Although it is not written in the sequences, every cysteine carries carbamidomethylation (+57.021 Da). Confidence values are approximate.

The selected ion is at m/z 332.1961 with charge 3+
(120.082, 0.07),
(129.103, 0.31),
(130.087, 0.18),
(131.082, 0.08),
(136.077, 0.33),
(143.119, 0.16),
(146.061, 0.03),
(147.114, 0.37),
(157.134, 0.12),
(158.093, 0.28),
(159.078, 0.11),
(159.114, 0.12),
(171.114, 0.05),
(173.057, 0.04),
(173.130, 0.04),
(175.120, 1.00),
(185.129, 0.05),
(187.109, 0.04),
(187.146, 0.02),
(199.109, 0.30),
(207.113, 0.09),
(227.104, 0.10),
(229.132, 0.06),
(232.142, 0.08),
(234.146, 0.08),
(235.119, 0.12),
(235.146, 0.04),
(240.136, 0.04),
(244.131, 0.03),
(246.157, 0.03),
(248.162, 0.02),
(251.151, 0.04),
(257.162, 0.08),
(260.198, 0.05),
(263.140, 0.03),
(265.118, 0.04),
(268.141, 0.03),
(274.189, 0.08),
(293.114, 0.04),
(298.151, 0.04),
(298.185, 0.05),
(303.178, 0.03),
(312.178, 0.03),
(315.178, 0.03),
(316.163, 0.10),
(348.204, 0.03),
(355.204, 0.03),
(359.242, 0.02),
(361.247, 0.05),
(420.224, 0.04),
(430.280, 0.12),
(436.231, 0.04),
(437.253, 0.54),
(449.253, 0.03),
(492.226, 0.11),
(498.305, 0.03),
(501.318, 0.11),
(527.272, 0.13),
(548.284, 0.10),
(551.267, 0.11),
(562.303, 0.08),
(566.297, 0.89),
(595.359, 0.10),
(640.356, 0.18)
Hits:
  KDGVPHLTK (fairly high, 90%)
Modified residues: none; Formula: C44H75N13O13; Calculated mass: 993.5607 Da; Precursor error: +5.8 ppm; Share of listed intensity explained: 16%; Backbone bonds with an ion: 6 of 8; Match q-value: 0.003
Fragment ions:
(120.082, 0.07) = n/a,
(129.103, 0.31) = y1-H2O,
(130.087, 0.18) = y1-NH3,
(131.082, 0.08) = n/a,
(136.077, 0.33) = n/a,
(143.119, 0.16) = n/a,
(146.061, 0.03) = n/a,
(147.114, 0.37) = y1,
(157.134, 0.12) = n/a,
(158.093, 0.28) = n/a,
(159.078, 0.11) = n/a,
(159.114, 0.12) = n/a,
(171.114, 0.05) = n/a,
(173.057, 0.04) = n/a,
(173.130, 0.04) = n/a,
(175.120, 1.00) = n/a,
(185.129, 0.05) = n/a,
(187.109, 0.04) = n/a,
(187.146, 0.02) = n/a,
(199.109, 0.30) = n/a,
(207.113, 0.09) = n/a,
(227.104, 0.10) = b2-NH3,
(229.132, 0.06) = n/a,
(232.142, 0.08) = n/a,
(234.146, 0.08) = n/a,
(235.119, 0.12) = n/a,
(235.146, 0.04) = n/a,
(240.136, 0.04) = b5-H2O²⁺,
(244.131, 0.03) = b2,
(246.157, 0.03) = n/a,
(248.162, 0.02) = y2,
(251.151, 0.04) = n/a,
(257.162, 0.08) = n/a,
(260.198, 0.05) = n/a,
(263.140, 0.03) = n/a,
(265.118, 0.04) = n/a,
(268.141, 0.03) = n/a,
(274.189, 0.08) = n/a,
(293.114, 0.04) = n/a,
(298.151, 0.04) = n/a,
(298.185, 0.05) = y5²⁺,
(303.178, 0.03) = n/a,
(312.178, 0.03) = n/a,
(315.178, 0.03) = n/a,
(316.163, 0.10) = n/a,
(348.204, 0.03) = n/a,
(355.204, 0.03) = n/a,
(359.242, 0.02) = n/a,
(361.247, 0.05) = y3,
(420.224, 0.04) = n/a,
(430.280, 0.12) = n/a,
(436.231, 0.04) = n/a,
(437.253, 0.54) = n/a,
(449.253, 0.03) = n/a,
(492.226, 0.11) = n/a,
(498.305, 0.03) = y4,
(501.318, 0.11) = n/a,
(527.272, 0.13) = n/a,
(548.284, 0.10) = n/a,
(551.267, 0.11) = n/a,
(562.303, 0.08) = n/a,
(566.297, 0.89) = n/a,
(595.359, 0.10) = y5,
(640.356, 0.18) = n/a

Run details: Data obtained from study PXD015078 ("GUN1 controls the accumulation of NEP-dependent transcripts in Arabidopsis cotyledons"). The material is from Arabidopsis thaliana. The peptides result from digestion with trypsin. MS instrument: Q Exactive.